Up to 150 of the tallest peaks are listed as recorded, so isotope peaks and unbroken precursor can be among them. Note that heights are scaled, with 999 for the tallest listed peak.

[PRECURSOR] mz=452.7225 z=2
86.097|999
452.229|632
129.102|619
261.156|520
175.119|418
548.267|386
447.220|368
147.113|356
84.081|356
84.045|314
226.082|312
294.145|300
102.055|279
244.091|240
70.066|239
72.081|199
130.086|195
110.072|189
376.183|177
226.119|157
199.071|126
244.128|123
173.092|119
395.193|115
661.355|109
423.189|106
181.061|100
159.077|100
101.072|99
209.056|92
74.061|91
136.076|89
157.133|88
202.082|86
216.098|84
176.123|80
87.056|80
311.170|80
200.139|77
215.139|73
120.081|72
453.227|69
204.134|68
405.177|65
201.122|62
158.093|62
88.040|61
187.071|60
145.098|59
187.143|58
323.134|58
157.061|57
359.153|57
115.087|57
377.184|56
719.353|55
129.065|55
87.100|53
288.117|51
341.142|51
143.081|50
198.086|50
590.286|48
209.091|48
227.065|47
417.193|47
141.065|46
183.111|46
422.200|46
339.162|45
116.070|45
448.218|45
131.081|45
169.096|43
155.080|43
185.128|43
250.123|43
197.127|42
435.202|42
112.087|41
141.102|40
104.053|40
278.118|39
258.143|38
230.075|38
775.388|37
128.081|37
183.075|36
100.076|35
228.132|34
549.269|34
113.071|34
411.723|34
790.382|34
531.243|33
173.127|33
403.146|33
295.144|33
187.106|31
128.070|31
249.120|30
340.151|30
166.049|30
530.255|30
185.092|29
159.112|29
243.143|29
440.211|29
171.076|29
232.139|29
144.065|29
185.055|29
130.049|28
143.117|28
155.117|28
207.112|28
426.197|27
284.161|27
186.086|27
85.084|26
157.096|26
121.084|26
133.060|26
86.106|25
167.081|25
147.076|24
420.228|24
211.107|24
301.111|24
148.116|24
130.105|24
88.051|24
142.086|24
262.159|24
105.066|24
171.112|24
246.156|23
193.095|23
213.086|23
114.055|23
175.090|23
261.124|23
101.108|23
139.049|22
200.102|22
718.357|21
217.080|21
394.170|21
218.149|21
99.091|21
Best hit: ENLTADNK
Assignment confidence: 99%
PTMs: none | Elemental formula: C36H61N11O16 | Theoretical neutral mass: 903.4298 Da | Precursor error: +0.7 ppm | Intensity explained: 47% | Cleavages seen: 7 of 7 | Taxon: Caenorhabditis elegans | Neutral mass: 903.430 Da | Order not shown by the fragments: none
Peaks accounted for: 147.113 y1, 261.156 y2, 376.183 y3, 447.220 y4, 548.267 y5, 661.355 y6, 775.388 y7, 244.091 b2, 129.102 y1-H2O, 130.086 y1-NH3, 243.143 y2-H2O, 244.128 y2-NH3, 359.153 y3-NH3, 530.255 y5-H2O, 531.243 y5-NH3, 226.082 b2-H2O, 227.065 b2-NH3, 340.151 b3-NH3, 440.211 b4-H2O, 102.055 a1, 216.098 a2, 288.117 internal TAD, 74.061 imm. T, 84.045 imm. E-H2O, 84.081 imm. K-NH3, 86.097 imm. L/I, 87.056 imm. N, 88.040 imm. D, 101.108 imm. K, 85.084 imm. K-NH3 M+1, 87.100 imm. L/I M+1, 130.105 y1-H2O M+1, 148.116 y1 M+1, 262.159 y2 M+1, 377.184 y3 M+1, 549.269 y5 M+1

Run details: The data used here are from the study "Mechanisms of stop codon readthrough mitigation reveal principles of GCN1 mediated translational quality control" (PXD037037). Species listed for the study: Caenorhabditis elegans and Homo sapiens. Cleavage enzyme: trypsin. The instrument in this experiment was Q Exactive HF; ions were fragmented by HCD.